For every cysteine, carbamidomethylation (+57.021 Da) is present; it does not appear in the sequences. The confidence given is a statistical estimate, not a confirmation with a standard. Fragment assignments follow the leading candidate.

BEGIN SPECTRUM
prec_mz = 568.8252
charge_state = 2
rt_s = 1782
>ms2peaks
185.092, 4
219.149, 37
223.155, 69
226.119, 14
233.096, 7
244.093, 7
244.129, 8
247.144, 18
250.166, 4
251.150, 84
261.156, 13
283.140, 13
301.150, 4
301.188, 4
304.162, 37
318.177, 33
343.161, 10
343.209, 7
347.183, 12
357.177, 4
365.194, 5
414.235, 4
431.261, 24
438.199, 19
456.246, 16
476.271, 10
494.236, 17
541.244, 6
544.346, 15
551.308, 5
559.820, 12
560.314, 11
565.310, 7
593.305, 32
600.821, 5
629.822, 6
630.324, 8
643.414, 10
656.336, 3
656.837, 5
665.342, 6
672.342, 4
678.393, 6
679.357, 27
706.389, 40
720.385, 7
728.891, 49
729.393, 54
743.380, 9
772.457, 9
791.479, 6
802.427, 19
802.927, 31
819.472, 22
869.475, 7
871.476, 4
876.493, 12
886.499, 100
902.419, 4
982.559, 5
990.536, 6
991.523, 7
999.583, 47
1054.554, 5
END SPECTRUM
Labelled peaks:
261.156 y2 +NK
318.177 y3 +G
431.261 y4 +L
544.346 y5 +L
643.414 y6 +V
772.457 y7 +E
886.499 y8 +N
999.583 y9 +L
251.150 b2 +HL
365.194 b3 +N
494.236 b4 +E
593.305 b5 +V
706.389 b6 +L
819.472 b7 +L
876.493 b8 +G
990.536 b9 +N
244.129 y2-NH3
301.150 y3-NH3
414.235 y4-NH3
869.475 y8-NH3
982.559 y9-NH3
347.183 b3-H2O
223.155 a2
565.310 a5
678.393 a6
791.479 a7
559.820 parent-H2O^2
560.314 parent-NH3^2
244.093 internal NE
343.161 internal NEV
357.177 internal LNE
456.246 internal LNEV
Best match: HLNEVLLGNK, probability 0.99
PTMs: none; Molecular formula: C50H85N15O15; Calculated mass: 1135.6350 Da; Matched intensity: 60%; Bond coverage: 9 of 9; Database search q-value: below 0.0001; Protein match: THIF-type NAD/FAD binding fold domain-containing protein (CTHT_0014830, G0S1U3); Taxon: Chaetomium thermophilum; Precursor neutral mass: 1135.636 Da; Residues whose order the peaks leave open: none

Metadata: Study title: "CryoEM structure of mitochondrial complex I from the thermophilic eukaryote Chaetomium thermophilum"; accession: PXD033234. organism=Thermochaetoides thermophila. Mitochondrial complex I was purified from the thermophilic fungus Chaetomium thermophilum for a cryo-EM structure study. A single proteomic run checks the protein composition of the purified complex. Conditions of this sample: material: purified mitochondrial complex I. The sample was digested using trypsin. MS/MS on Orbitrap Fusion Lumos, fragmentation by HCD.